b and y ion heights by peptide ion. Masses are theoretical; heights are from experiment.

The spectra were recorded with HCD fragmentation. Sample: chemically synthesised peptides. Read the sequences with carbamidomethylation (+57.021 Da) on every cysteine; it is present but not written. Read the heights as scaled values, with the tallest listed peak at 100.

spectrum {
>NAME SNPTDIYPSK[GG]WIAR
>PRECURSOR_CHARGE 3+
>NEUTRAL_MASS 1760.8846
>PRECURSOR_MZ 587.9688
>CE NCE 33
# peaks
(175.12,9) = y1
(202.08,33) = b2
(246.16,14) = y2
(359.24,15) = y3
(394.23,2) = y5(2+)
(437.75,1) = y6(2+)
(486.27,45) = y7(2+)
(545.32,34) = y4
(567.81,11) = y8(2+)
(628.29,1) = b6
(732.39,2) = y11(2+)
(780.91,6) = y12(2+)
(787.46,7) = y5
(874.49,16) = y6
(971.54,100) = y7
(1134.61,30) = y8
(1247.69,5) = y9
(1362.72,8) = y10
(1463.76,2) = y11
}

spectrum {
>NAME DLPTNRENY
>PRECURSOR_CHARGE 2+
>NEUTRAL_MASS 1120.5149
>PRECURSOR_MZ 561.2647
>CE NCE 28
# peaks
(182.08,2) = y1
(229.12,6) = b2
(447.21,100) = y7(2+)
(695.31,7) = y5
(796.36,11) = y6
(893.41,41) = y7
(940.45,2) = b8
}

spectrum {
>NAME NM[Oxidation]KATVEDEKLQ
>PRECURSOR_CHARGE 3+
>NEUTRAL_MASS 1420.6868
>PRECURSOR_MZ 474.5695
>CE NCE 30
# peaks
(147.08,100) = y1
(260.16,24) = y2
(262.09,23) = b2
(316.67,12) = y5(2+)
(388.26,38) = y3
(461.22,14) = b4
(517.30,38) = y4
(562.27,39) = b5
(580.81,25) = y10(2+)
(632.33,93) = y5
(654.33,10) = y11(2+)
(661.33,15) = b6
(761.37,65) = y6
}

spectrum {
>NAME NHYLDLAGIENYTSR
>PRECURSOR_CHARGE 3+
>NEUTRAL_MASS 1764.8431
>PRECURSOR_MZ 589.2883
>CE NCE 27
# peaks
(175.12,4) = y1
(252.11,8) = b2
(262.15,13) = y2
(263.63,1) = y4(2+)
(320.66,1) = y5(2+)
(363.20,27) = y3
(378.69,5) = b6(2+)
(385.18,4) = y6(2+)
(414.21,13) = b7(2+)
(415.17,7) = b3
(441.72,5) = y7(2+)
(442.72,14) = b8(2+)
(470.23,2) = y8(2+)
(499.26,3) = b9(2+)
(505.75,3) = y9(2+)
(526.26,23) = y4
(528.26,5) = b4
(563.78,1) = b10(2+)
(640.30,66) = y5
(643.28,32) = b5
(702.33,3) = b12(2+)
(756.37,43) = b6
(769.35,100) = y6
(827.40,21) = b7
(882.43,8) = y7
(884.43,92) = b8
(939.45,30) = y8
(997.51,9) = b9
(1010.49,4) = y9
(1126.55,3) = b10
(1240.60,1) = b11
}

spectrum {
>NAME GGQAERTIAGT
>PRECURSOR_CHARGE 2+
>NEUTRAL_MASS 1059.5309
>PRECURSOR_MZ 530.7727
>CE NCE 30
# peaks
(120.07,49) = y1
(177.09,52) = y2
(243.11,14) = b3
(248.12,9) = y3
(300.15,1) = b6(2+)
(314.15,10) = b4
(350.67,12) = b7(2+)
(407.21,14) = b8(2+)
(442.73,7) = b9(2+)
(471.24,4) = b10(2+)
(599.29,10) = b6
(618.36,16) = y6
(700.34,30) = b7
(747.40,33) = y7
(813.42,100) = b8
(818.44,19) = y8
(884.46,89) = b9
(941.48,32) = b10
}

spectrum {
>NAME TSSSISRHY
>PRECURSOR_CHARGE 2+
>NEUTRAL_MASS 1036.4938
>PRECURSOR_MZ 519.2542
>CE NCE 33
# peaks
(182.08,7) = y1
(189.09,35) = b2
(276.12,1) = b3
(319.14,13) = y2
(338.18,4) = y5(2+)
(363.15,3) = b4
(381.70,13) = y6(2+)
(425.21,34) = y7(2+)
(428.72,6) = b8(2+)
(468.73,29) = y8(2+)
(475.24,7) = y3
(476.24,1) = b5
(562.27,58) = y4
(563.27,10) = b6
(675.36,34) = y5
(719.37,10) = b7
(762.39,52) = y6
(849.42,100) = y7
(856.43,7) = b8
(936.45,19) = y8
}

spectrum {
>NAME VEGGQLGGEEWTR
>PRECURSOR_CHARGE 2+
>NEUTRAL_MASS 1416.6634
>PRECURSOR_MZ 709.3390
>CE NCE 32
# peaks
(175.12,6) = y1
(229.12,27) = b2
(276.17,6) = y2
(286.14,6) = b3
(343.16,3) = b4
(462.25,10) = y3
(471.22,5) = b5
(584.30,3) = b6
(591.29,11) = y4
(720.33,5) = y5
(777.35,20) = y6
(834.37,100) = y7
(947.46,44) = y8
(1075.52,6) = y9
(1132.54,7) = y10
(1189.56,38) = y11
(1318.60,4) = y12
}